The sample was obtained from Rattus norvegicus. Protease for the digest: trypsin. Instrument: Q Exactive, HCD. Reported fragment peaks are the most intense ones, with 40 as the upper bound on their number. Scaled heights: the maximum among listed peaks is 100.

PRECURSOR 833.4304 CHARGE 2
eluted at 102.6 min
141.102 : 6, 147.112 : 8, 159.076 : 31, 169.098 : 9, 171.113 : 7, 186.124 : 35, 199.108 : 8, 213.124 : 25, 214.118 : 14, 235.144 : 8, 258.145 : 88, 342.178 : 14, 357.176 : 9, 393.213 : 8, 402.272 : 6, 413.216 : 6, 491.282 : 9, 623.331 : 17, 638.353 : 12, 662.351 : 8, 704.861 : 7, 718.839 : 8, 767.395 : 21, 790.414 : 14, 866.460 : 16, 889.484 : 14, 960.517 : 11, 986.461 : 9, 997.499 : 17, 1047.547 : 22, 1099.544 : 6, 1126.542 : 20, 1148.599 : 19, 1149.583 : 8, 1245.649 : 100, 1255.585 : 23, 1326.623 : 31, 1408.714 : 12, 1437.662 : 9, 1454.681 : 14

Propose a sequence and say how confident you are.
SAVYPTSAVQMEAALK, probability 0.99

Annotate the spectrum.
147.11 y1 | 159.08 b2 | 171.11 int. AV | 199.11 int. PT | 258.15 b3 | 357.18 int. PTSA | 402.27 y4 | 623.33 y12 2+ | 662.35 y6 | 704.86 y13 2+ | 790.41 y7 | 889.48 y8 | 960.52 y9 | 1047.55 y10 | 1148.60 y11 | 1245.65 y12 | 1408.71 y13
Likely also present: NVQAEEMVEFSSGLK [z=2] - 214.12 b2 | 342.18 b3 | 413.22 b4 | 491.28 y5 | 638.35 y6 | 767.40 y7 | 866.46 y8 | 997.50 y9 | 1126.54 y10 | 1255.59 y11 | 1326.62 y12 | 1454.68 y13